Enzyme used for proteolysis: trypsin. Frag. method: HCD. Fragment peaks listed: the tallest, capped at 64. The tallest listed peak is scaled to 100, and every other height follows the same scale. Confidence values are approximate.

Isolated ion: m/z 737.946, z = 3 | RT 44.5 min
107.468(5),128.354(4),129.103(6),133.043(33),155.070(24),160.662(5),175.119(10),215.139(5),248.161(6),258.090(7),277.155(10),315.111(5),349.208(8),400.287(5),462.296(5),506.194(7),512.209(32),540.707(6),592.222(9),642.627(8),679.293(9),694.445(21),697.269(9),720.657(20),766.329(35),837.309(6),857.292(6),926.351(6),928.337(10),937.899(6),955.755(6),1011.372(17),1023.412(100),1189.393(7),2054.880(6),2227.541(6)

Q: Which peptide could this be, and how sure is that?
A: AGPHSC[Carbamidomethyl]SC[Carbamidomethyl]ATC[Carbamidomethyl]PC[Carbamidomethyl]SSAC[Carbamidomethyl]WR 0.99

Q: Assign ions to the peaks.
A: y(8) (1023.41); y(6) (766.33); C(cam) immonium (133.04); y(8)++ (512.21); b(10)-H2O (1011.37); b(9) (928.34); y(1) (175.12); b(7) (697.27); y(9)++ (592.22); y(5) (679.29); int(C[Carbamidomethyl]P) (258.09); b(10)-H2O++ (506.19); b(16)-H2O++ (837.31); y(7) (926.35); b(8) (857.29)

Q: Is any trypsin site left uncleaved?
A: No, none.

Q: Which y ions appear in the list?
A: y1, y5, y6, y7, y8 and y9.